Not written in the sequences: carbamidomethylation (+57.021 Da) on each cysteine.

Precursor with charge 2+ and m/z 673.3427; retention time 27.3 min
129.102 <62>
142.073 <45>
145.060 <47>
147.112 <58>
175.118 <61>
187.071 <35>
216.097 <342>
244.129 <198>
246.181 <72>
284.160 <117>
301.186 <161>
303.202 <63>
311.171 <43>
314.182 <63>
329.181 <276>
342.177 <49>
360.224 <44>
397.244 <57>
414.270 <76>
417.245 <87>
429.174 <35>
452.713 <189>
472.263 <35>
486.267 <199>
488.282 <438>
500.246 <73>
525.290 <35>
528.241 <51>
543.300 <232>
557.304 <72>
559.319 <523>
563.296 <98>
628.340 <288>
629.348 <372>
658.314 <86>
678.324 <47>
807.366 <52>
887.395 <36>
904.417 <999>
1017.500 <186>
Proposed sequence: SGALLPEDKMER
Assignment confidence: secure, 99%
Next best: n/a
PTMs: none
Elemental formula: C56H96N16O20S
Calculated mass: 1344.6708 Da
Error: +0.1 ppm
Intensity explained: 47%
Bonds covered: 8 of 11
Measured neutral mass: 1344.671 Da
Residues the ladder does not order: S1-G2, K9-E11
Ion assignments:
145.06: b2
175.12: y1
216.10: b3
244.13: internal DK
301.19: a4
311.17: b4-H2O
329.18: b4
452.71: y7 2+
500.25: y8-H2O 2+
563.30: y4
678.32: y5
807.37: y6
887.40: y7-NH3
904.42: y7
1017.50: y8

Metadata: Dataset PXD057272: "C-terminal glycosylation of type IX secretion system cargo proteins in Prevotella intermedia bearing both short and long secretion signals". Species sampled: Prevotella intermedia ATCC 25611 = DSM 20706. Digest: trypsin. Run on Orbitrap Fusion Lumos.